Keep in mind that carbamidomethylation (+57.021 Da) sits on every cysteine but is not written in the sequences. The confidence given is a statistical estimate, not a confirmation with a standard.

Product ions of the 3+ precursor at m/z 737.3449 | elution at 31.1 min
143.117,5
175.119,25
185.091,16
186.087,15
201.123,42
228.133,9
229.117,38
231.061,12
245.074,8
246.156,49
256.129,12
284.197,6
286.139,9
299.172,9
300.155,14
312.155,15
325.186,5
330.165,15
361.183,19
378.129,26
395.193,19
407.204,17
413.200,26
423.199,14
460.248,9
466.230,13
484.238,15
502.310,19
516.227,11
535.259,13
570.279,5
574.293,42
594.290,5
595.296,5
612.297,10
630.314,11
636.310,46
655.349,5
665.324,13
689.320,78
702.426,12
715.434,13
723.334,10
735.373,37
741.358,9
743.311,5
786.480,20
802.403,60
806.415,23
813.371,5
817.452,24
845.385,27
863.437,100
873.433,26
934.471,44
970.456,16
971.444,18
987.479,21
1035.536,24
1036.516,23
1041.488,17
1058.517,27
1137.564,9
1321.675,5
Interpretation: DDFFQNLDGVANALDNVDAR picked at isotope +1
Assignment confidence: very likely, 90%
Lower-ranked matches: none close
PTMs: none
Calculated mass: 2208.0083 Da
Protein's organism: Homo sapiens
Identified fragments:
175.119 → y(1)
246.156 → y(2)
361.183 → y(3)
460.248 → y(4)
574.293 → y(5)
689.320 → y(6)
802.403 → y(7)
873.433 → y(8)
987.479 → y(9)
1058.517 → y(10)
665.324 → y(13)^2+
231.061 → b(2)
378.129 → b(3)
970.456 → y(9)-NH3
1041.488 → y(10)-NH3
228.133 → internal-GVA
286.139 → internal-LDG
299.172 → internal-NAL
300.155 → internal-ALD
423.199 → internal-FFQ
Apparently also in the isolation window: QAAPCVLFFDELDSIAKARG (3+), giving y(5) 502.310, y(7) 702.426, y(8) 817.452, y(12) 1321.675

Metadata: Sample species: Homo sapiens. A COFRADIC protocol is applied to enrich ubiquitinated peptides from a native human Jurkat cell lysate and map endogenous ubiquitination sites without tagged ubiquitin or remnant antibodies. A single lysate was processed and its COFRADIC fractions were analysed separately by LC-MS/MS. Protein amino groups acetylated, ubiquitin removed by USP2 catalytic core, freed lysine amines chemically tagged; ubiquitinated peptides isolated by COFRADIC fractionation; LC-MS/MS on Q Exactive. Recorded for this sample: run type: fraction series; strain: Jurkat; material: cell lysate; extract: ubiquitinated peptides (COFRADIC enrichment); method: Q Exactive. Frag. method: HCD.